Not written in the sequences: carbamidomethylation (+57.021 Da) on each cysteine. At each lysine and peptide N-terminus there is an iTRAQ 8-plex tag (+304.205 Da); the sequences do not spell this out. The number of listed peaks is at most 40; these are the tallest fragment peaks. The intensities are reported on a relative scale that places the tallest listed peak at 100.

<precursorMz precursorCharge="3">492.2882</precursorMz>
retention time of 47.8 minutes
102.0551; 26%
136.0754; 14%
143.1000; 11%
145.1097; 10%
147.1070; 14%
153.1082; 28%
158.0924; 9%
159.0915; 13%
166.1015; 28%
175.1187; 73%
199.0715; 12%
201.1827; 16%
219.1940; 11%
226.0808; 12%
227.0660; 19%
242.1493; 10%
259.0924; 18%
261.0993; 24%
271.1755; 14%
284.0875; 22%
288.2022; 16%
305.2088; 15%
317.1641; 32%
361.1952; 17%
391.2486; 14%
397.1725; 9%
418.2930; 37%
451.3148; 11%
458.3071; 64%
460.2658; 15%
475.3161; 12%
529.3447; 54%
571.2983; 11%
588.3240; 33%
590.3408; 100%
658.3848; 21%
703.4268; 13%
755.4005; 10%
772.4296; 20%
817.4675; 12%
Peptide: LGDLNEAGILR - high
Modified residues: only the fixed ones; Molecular formula: C57[13C]7H111N18[15N]O20; Mass error: -2.0 ppm; Explained intensity: 56%; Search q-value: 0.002; Measured neutral mass: 1473.843 Da
Identified fragments:
590.3408 b3+
175.1187 y1+
458.3071 y4+
529.3447 y5+
418.2930 b1+
102.0551 immonium E
658.3848 y6+
772.4296 y7+
288.2022 y2+
305.2088 cleaved tag
271.1755 y2-NH3+
703.4268 b4+
817.4675 b5+
475.3161 b2+
755.4005 y7-NH3+
242.1493 AGI internal
158.0924 y1-NH3+

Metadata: Proteins were proteolysed with trypsin. The mass spectrometer was Q Exactive.